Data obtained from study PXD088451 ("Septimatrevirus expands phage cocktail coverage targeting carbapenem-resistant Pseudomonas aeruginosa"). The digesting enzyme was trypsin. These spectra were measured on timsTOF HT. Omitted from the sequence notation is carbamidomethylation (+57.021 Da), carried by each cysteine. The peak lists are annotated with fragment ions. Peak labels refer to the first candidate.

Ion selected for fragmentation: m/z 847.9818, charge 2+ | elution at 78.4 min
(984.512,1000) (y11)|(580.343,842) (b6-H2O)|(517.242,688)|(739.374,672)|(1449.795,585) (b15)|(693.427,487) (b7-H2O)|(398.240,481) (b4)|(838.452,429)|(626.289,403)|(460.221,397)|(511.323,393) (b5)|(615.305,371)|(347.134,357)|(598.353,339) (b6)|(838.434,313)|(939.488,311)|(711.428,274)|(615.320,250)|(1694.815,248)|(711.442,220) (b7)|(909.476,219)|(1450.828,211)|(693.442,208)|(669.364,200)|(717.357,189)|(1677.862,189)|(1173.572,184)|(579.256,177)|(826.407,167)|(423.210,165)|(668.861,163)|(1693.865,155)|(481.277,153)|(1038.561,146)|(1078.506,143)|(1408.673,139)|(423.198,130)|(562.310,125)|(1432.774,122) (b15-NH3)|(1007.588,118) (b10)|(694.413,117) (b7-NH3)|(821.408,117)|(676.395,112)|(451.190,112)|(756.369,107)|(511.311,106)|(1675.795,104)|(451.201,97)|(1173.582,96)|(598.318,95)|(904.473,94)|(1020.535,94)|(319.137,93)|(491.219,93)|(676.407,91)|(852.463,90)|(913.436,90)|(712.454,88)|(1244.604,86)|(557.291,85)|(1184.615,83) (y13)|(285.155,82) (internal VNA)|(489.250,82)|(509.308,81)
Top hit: IVNAISLPAQSAGNLVAG
Certainty: very likely
Close rivals: none found
Mods: none; Mass error: +7.5 ppm; Protein: Virion protein (A0A6M4B7P5); Residues: 186-203; Peptide ends: one end was not made by the enzyme